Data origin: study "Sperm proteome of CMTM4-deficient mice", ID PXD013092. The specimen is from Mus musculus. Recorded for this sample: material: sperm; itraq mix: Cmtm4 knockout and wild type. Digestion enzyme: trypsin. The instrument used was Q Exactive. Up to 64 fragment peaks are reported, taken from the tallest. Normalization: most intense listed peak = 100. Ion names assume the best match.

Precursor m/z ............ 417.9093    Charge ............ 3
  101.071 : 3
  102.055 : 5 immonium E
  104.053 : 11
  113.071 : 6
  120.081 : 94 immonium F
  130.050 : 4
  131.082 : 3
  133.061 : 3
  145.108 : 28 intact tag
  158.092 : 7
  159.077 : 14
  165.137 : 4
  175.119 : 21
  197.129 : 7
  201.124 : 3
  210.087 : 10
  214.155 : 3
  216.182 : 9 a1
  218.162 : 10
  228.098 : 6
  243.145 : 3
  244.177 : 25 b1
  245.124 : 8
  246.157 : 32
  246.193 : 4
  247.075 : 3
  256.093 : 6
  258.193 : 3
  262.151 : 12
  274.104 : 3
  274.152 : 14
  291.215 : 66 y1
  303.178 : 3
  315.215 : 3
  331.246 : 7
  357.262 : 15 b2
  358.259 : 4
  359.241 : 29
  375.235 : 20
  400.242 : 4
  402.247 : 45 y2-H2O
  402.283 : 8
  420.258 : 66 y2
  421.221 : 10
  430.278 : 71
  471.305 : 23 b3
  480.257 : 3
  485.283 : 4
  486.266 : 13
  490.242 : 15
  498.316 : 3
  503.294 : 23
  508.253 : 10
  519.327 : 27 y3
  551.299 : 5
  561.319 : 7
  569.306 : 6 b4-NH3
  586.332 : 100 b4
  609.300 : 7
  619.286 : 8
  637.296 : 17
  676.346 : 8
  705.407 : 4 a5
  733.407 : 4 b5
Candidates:
1. (itraq4)-VINDFVEK(itraq4)	0.99
Modified residues: an iTRAQ 4-plex tag on the N-terminus and an iTRAQ 4-plex tag on K8
Molecular formula: C52[13C]6H94N12[15N]2O16
Precursor mass error: -4.3 ppm
Explained intensity: 52%
Backbone bonds with an ion: 7 of 7